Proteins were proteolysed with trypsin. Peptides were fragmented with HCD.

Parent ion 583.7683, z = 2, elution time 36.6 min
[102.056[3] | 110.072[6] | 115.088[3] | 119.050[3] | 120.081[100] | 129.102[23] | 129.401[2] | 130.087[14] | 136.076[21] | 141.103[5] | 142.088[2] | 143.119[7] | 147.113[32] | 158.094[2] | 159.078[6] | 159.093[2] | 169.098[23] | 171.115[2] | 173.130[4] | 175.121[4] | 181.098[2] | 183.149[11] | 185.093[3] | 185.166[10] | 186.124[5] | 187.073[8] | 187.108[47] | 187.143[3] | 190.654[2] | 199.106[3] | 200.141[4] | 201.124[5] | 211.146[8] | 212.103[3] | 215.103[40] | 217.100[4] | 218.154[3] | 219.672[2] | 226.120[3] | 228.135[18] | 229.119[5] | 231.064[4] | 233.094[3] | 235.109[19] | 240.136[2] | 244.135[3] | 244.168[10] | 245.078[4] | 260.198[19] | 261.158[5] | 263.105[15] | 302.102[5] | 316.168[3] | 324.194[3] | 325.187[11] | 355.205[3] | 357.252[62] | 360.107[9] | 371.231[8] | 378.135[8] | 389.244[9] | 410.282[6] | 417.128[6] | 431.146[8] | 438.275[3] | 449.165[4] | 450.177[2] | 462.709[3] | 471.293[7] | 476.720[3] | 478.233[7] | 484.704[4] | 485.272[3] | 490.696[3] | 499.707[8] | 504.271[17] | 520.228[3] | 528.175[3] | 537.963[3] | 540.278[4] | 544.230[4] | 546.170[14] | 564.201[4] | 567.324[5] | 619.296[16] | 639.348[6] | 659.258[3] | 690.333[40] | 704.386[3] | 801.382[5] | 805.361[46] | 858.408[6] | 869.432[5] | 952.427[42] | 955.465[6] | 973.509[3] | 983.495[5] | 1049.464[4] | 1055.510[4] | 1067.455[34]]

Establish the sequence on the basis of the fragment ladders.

The precursor is at m/z 583.7683, its charge is 2+, and its neutral mass is 1165.522 Da.

y ions, from the C-terminus, starting at water plus a proton (19.018):
y1 147.113: +128.095 = K
y2 260.198: +113.085 = L/I
y3 389.244: +129.046 = E
y4 504.271: +115.027 = D
y5 619.296: +115.025 = D
y6 690.333: +71.037 = A
y7 805.361: +115.028 = D
y8 952.427: +147.066 = F
y9 1067.455: +115.028 = D
From the final y ion to the whole peptide (MH+): 99.07 = V

The matching sequence is VDFDADDELK, which has a calculated mass of 1165.514 Da. Telling L from I takes more than these masses.

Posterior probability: 0.99
Fragment annotation: 147.11 (y1), 260.20 (y2), 389.24 (y3), 504.27 (y4), 619.30 (y5), 690.33 (y6), 805.36 (y7), 952.43 (y8), 476.72 (y8^2), 1067.46 (y9), 215.10 (b2), 129.10 (y1-18), 130.09 (y1-17), 371.23 (y3-18), 187.11 (a2), 159.08 (internal-DA-28), 187.07 (internal-DA), 231.06 (internal-DD), 235.11 (internal-DF-28), 245.08 (internal-DE), 263.11 (internal-DF), 302.10 (internal-DAD), 360.11 (internal-DDE), 417.13 (internal-DADD), 431.15 (internal-ADDE), 449.17 (internal-DFDA), 102.06 (imm. E), 120.08 (imm. F)